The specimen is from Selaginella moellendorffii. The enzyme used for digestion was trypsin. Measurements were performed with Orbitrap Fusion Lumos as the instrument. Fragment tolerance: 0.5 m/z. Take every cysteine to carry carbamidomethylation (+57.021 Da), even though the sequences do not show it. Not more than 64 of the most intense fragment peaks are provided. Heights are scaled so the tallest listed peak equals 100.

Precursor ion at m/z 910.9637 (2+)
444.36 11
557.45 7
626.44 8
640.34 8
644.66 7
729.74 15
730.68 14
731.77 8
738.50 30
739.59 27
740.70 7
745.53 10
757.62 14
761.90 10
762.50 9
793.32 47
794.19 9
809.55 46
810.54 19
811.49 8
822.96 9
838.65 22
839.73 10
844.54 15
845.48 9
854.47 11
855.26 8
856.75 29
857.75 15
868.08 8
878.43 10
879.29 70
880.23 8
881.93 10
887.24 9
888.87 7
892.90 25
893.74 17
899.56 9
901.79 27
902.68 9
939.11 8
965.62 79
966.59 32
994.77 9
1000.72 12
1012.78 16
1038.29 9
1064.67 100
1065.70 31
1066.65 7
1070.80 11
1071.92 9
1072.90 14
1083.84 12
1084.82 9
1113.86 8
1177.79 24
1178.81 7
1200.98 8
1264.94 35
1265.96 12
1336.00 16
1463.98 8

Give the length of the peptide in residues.
18 residues.

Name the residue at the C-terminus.
Arginine, i.e. R.

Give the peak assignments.
738.50 y6, 809.55 y7, 965.62 y9, 1064.67 y10, 1177.79 y11, 1264.94 y12, 1463.98 y15, 557.45 b6, 644.66 b7, 757.62 b8, 856.75 b9, 1012.78 b11, 1083.84 b12, 626.44 b7-H2O, 838.65 b9-H2O, 994.77 b11-H2O, 810.54 y7 13C, 839.73 b9-H2O 13C, 857.75 b9 13C, 966.59 y9 13C, 1065.70 y10 13C, 1084.82 b12 13C, 1178.81 y11 13C, 1265.96 y12 13C

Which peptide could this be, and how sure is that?
LPFGAASIVGVASM[Oxidation]EEAR
Probability correct: 99%

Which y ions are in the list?
y6, y7, y9, y10, y11, y12 and y15.

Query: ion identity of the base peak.
The ion y10 accounts for m/z 1064.67: the last 10 residues (VGVASMEEAR), charge 1+.

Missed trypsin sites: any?
None.

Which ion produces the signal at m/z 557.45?
m/z 557.45 is due to b6, that is, the first 6 residues (LPFGAA), charge 1+.